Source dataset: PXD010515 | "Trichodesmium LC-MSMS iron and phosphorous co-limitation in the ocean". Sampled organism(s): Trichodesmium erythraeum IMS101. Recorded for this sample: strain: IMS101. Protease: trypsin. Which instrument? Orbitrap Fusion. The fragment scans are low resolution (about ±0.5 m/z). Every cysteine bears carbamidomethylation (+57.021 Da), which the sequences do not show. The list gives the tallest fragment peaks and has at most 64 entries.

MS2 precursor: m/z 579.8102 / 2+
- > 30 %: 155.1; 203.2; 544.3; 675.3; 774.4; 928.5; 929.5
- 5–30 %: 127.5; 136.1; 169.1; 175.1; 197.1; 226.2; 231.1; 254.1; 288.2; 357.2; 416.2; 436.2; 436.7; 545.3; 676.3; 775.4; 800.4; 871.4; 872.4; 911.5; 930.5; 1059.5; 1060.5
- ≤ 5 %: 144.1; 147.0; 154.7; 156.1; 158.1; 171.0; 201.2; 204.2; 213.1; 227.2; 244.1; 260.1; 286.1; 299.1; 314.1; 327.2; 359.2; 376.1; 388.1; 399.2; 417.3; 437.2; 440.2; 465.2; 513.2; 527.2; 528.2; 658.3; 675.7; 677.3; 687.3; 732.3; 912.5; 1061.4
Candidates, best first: {"VMGPVMQQLR": "99%"}
Theoretical neutral mass: 1157.6049 Da
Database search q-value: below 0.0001
Source protein: GatB/Yqey (Tery_0596, Q118N4)
Protein's organism: Trichodesmium erythraeum
Neutral mass: 1157.606 Da
Peak annotations: y1-NH3 = 158.1, y1 = 175.1, a2 = 203.2, b2-H2O = 213.1, b2 = 231.1, a3 = 260.1, b3 or y2 = 288.2, a4 = 357.2, y3-NH3 = 399.2, y3 = 416.2, y3 isotope = 417.3, y7 2+ = 436.2, y4-NH3 = 527.2, y4 = 544.3, y4 isotope = 545.3, y5-NH3 = 658.3, y5 = 675.3, y6 = 774.4, y6 isotope = 775.4, y7 or b8 = 871.4, y8-NH3 = 911.5, y8-NH3 isotope = 912.5, y8 = 928.5, y8 isotope = 929.5, y9 = 1059.5, y9 isotope = 1060.5